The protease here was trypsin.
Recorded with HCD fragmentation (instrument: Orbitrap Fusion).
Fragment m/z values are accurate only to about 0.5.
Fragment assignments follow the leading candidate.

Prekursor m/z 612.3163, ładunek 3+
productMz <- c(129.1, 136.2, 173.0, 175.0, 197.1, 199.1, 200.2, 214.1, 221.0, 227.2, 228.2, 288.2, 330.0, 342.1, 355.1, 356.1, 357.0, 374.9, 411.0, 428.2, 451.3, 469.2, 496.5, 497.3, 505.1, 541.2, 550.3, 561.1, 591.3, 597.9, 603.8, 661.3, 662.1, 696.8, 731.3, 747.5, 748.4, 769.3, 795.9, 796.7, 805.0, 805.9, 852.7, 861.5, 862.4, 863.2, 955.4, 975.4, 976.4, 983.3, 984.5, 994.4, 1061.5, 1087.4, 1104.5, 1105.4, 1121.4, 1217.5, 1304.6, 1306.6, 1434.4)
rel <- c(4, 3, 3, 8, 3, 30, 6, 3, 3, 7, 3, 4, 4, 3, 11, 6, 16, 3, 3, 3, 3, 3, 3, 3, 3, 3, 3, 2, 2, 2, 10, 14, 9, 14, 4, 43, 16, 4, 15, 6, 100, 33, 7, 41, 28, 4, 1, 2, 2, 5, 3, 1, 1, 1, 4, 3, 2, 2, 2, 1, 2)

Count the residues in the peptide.
The peptide is 16 residues long.

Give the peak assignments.
175.0: y1
199.1: a2
227.2: b2
342.1: b3
505.1: y4
661.3: y11(2+)
696.8: y12(2+)
731.3: y6-NH3
747.5: y13(2+)
795.9: y14-H2O(2+)
805.0: y14(2+)
861.5: y7
862.4: y7 iso1
1104.5: y9-NH3
1105.4: y9-NH3 iso1
1121.4: y9

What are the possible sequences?
ILDTASLEMLNESSRR
Estimated confidence: very high, 99%

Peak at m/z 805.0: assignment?
Identity of m/z 805.0: y14(2+) - the last 14 residues (DTASLEMLNESSRR), charge 2+.

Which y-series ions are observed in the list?
y1, y4, y7, y9, y11, y12, y13 and y14.

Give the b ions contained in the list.
b2 and b3.